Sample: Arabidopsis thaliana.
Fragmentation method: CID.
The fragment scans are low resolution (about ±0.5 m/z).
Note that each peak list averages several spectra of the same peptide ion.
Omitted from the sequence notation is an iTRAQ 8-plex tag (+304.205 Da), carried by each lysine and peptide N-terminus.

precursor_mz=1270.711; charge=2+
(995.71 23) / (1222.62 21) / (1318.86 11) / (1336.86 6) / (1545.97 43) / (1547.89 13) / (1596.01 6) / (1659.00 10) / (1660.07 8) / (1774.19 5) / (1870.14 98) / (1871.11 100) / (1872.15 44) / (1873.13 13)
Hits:
* QTHPNLPLILYASGSGGLLER [60%]
* other [40%]
Marked peaks: b6 = 995.71 | y12 = 1222.62 | b9 = 1318.86 | y15 = 1545.97 | y16 = 1659.00 | y16 isotope = 1660.07 | y18 = 1870.14 | y18 isotope = 1871.11